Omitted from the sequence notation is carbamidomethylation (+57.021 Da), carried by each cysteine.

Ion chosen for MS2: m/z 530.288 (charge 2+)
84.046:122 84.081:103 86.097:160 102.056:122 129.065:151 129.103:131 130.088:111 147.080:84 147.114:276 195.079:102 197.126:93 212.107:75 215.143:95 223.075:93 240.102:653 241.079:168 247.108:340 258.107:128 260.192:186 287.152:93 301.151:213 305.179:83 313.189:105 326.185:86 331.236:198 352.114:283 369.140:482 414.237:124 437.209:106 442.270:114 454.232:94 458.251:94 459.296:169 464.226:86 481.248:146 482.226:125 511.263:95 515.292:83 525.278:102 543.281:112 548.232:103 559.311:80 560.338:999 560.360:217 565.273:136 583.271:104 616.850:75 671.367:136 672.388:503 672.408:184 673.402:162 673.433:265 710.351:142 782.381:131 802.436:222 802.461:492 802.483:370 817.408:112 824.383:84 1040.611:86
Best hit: EQELTQAIK
Estimated confidence: 99%
PTMs: none
Chemical formula: C45H78N12O17
Matched intensity: 53%
Bonds covered: 7 of 8
From protein: ESF1 homolog (ESF1, Q9H501)
Position in protein: 801-809
Labelled peaks:
84.046 122 immonium E-H2O
84.081 103 immonium K-NH3
86.097 160 immonium L/I
102.056 122 a1+
129.065 151 none
129.103 131 y1-H2O+
130.088 111 y1-NH3+
147.080 84 none
147.114 276 y1+
195.079 102 none
197.126 93 none
212.107 75 none
215.143 95 none
223.075 93 none
240.102 653 b2-H2O+
241.079 168 b2-NH3+
247.108 340 none
258.107 128 b2+
260.192 186 y2+
287.152 93 none
301.151 213 internal-TQA
305.179 83 none
313.189 105 internal-QAI
326.185 86 none
331.236 198 y3+
352.114 283 none
369.140 482 b3-H2O+
414.237 124 internal-LTQA
437.209 106 none
442.270 114 y4-NH3+
454.232 94 none
458.251 94 none
459.296 169 y4+
464.226 86 none
481.248 146 none
482.226 125 b4-H2O+
511.263 95 none
515.292 83 none
525.278 102 none
543.281 112 none
548.232 103 none
559.311 80 none
560.338 999 y5+
560.360 217 none
565.273 136 none
583.271 104 b5-H2O+
616.850 75 none
671.367 136 none
672.388 503 none
672.408 184 none
673.402 162 none
673.433 265 y6+
710.351 142 none
782.381 131 b7-H2O+
802.436 222 none
802.461 492 y7+
802.483 370 none
817.408 112 none
824.383 84 none
1040.611 86 none

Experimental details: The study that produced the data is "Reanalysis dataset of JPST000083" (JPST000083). Source species: Homo sapiens. Experimental condition: strain: 414C2 induced pluripotent stem cell line; material: cells. The proteins had been digested by trypsin. Measurements were performed with TripleTOF 5600 as the instrument.